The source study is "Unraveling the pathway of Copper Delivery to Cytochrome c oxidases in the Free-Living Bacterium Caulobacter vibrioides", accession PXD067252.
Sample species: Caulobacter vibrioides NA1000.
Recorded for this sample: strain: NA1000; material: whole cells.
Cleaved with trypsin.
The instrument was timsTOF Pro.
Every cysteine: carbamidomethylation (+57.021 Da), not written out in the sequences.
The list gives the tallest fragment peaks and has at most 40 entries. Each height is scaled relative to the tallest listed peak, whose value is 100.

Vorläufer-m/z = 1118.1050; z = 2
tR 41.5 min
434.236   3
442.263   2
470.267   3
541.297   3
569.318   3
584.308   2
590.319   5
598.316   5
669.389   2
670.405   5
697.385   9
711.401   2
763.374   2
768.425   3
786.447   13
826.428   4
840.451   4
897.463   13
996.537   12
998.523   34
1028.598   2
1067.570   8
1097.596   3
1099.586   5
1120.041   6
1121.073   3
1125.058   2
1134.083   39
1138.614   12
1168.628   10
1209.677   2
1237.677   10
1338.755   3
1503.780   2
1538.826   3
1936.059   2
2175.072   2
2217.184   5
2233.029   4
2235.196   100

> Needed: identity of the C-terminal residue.
The residue is arginine (R).

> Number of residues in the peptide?
A total of 24 residues.

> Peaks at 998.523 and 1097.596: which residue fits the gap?
Taking the difference yields 99.073, in agreement with valine (V), residue mass 99.068.

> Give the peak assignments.
y4 434.236; y6 +GV 590.319; y8 +PV 786.447; y10 +PD 998.523; y11 +V 1097.596; y12 +A 1168.628; y14 +VA 1338.755; y16 +EA 1538.826; y21 1936.059; b5 470.267; b6 +A 541.297; b7 +G 598.316; b8 +V 697.385; b9 +E 826.428; b10 +A 897.463; b11 +V 996.537; b12 +A 1067.570; b13 +A 1138.614; b14 +V 1237.677; y8-18 768.425; a5 442.263; a8 669.389; a14 1209.677; precursor 2235.196

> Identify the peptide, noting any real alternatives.
LEGVAAGVEAVAAVPDPVGVATSR (prob. 0.99)

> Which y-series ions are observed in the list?
y4, y6, y8, y10, y11, y12, y14, y16 and y21.

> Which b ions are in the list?
b5, b6, b7, b8, b9, b10, b11, b12, b13 and b14.

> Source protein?
Gamma-glutamyl phosphate reductase (proA, Q9A2X6), residues 72 to 95.

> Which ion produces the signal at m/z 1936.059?
The signal at m/z 1936.059 corresponds to y21, namely the last 21 residues (VAAGVEAVAAVPDPVGVATSR), charge 1+.